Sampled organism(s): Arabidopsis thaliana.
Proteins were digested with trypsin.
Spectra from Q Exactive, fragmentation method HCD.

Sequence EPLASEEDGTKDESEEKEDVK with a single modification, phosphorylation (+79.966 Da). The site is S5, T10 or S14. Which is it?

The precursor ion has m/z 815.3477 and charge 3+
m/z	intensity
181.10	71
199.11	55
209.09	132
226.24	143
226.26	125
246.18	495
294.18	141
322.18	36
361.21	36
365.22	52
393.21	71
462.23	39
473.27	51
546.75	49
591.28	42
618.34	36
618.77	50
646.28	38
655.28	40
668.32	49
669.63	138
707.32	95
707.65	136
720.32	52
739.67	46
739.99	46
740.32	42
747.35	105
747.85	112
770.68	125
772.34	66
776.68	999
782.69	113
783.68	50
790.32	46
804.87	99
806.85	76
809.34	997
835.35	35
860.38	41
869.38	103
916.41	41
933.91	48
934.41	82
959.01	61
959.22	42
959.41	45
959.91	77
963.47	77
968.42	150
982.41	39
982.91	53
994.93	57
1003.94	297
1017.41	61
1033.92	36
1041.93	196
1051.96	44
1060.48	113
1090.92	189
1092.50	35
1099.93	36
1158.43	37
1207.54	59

The ion evidence from y13^2+ at 747.35, y14^2+ at 804.87 and y15^2+ at 869.38 matches a modified S5 and not a modification on T10. Ion(s) y13^2+ at 747.35, y14^2+ at 804.87 and y15^2+ at 869.38: match for S5, no match for S14. With the modification at S5, the peptide reads EPLAS(+79.97)EEDGTKDESEEKEDVK.

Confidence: 99%
Assigned peaks:
199.11  a2
209.09  b2-H2O
246.18  y2
322.18  b3-H2O
361.21  y3
393.21  b4-H2O
546.75  y9^2+
618.34  y5
668.32  y11^2+
747.35  y13^2+
747.85  y13^2+ iso1
772.34  y20^3+
782.69  precursor-H3PO4^3+
804.87  y14^2+
809.34  precursor-H2O^3+
860.38  y15-H2O^2+
869.38  y15^2+
933.91  y16^2+
934.41  y16^2+ iso1
963.47  y8
968.42  y17-H3PO4^2+
1003.94  y18-H3PO4^2+
1017.41  y17^2+
1060.48  y19-H3PO4^2+
1090.92  b19-H2O^2+
1092.50  y9
1099.93  b19^2+
1207.54  y10